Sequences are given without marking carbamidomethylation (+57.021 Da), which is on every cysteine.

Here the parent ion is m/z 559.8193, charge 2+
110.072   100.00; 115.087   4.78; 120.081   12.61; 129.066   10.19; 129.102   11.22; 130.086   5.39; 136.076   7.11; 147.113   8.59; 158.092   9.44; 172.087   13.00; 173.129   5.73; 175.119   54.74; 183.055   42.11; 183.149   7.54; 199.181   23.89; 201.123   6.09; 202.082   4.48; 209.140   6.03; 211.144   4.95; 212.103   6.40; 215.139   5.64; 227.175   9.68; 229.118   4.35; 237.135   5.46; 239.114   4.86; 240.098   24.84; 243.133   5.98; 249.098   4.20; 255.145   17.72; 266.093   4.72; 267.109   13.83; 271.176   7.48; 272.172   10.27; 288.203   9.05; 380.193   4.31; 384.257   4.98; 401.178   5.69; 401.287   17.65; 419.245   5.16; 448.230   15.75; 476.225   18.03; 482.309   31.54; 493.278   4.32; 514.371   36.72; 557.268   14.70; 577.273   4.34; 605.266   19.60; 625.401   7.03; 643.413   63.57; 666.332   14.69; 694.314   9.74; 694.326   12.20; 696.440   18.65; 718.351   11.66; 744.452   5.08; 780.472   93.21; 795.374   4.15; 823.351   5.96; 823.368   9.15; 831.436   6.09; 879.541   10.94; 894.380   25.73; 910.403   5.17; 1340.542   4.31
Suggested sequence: [Gln->pyro-Glu]-QQVHEILIR
P(correct): 99%
Other possibilities: none found
PTMs: cyclisation to pyroglutamate on the N-terminus
Elemental formula: C50H83N15O14
Calculated monoisotopic mass: 1117.6244 Da
Bond coverage: 7 of 8
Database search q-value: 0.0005
Observed mass: 1117.624 Da
Order not shown by the fragments: Q1-Q2
Peaks accounted for: {"imm H": 110.07, "y1-NH3": 158.09, "y1": 175.12, "internal-IL-CO": 199.18, "internal-VH-CO": 209.14, "a2": 212.10, "internal-EI-CO": 215.14, "internal-IL": 227.18, "internal-VH": 237.14, "internal-HE-CO": 239.11, "b2": 240.10, "internal-EI": 243.13, "internal-HE-H2O": 249.10, "internal-HE": 267.11, "y2-NH3": 271.18, "y2": 288.20, "internal-HEI": 380.19, "y3-NH3": 384.26, "y3": 401.29, "a4": 448.23, "b4": 476.23, "internal-HEIL": 493.28, "y4": 514.37, "a5": 577.27, "b5": 605.27, "y5-H2O": 625.40, "y5": 643.41, "b6": 718.35, "y6": 780.47, "b7": 831.44, "y7": 879.54}

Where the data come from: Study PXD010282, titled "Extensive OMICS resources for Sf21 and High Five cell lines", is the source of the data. The study covers Spodoptera frugiperda and Trichoplusia ni. Recorded for this sample: strain: Sf21; material: cells; extract: tryptic peptides, high pH reversed-phase prefractionated; method: MaxQuant Andromeda peak list, HCD FTMS. Proteolysis: trypsin. Processing: isotope clusters collapsed and converted to charge 1; other peaks left as measured.